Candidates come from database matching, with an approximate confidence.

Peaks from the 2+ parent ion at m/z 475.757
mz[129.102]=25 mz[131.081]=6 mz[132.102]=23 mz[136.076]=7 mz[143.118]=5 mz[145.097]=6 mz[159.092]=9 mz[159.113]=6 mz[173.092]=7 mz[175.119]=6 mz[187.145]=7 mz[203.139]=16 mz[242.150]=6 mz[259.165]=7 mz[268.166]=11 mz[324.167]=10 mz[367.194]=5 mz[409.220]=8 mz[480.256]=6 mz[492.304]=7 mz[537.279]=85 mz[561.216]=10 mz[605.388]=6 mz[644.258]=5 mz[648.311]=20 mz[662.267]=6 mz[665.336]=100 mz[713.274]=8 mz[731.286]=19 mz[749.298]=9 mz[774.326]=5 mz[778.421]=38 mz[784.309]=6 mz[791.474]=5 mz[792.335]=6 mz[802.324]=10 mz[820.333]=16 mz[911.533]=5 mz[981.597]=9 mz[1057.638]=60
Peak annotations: 175.12 is y1, 409.22 is y3, 480.26 is y4, 537.28 is y5, 665.34 is y6, 778.42 is y7, 173.09 is b2, 648.31 is y6-NH3, 268.17 is b3-H2O, 145.10 is a2, 242.15 is internal IQ, 136.08 is Y immonium
Assignment: ATIQGAYAR
Estimated confidence: 0.99
PTMs: none; Molecular formula: C41H67N13O13; Calculated monoisotopic mass: 949.4981 Da; Cleavages seen: 6 of 8; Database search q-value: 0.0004; From protein: Major facilitator superfamily domain-containing protein 10 (MFSD10, Q14728); Protein's organism: Homo sapiens; Neutral mass: 949.499 Da

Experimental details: The sample under study is from Homo sapiens. The sample: material: primary tumor tissue (colon); clinical group: colorectal adenocarcinoma; extract: HLA class I peptides (W6/32 immunoprecipitation). There was no protease digestion in this experiment. Measurements were performed with Orbitrap Ascend as the instrument.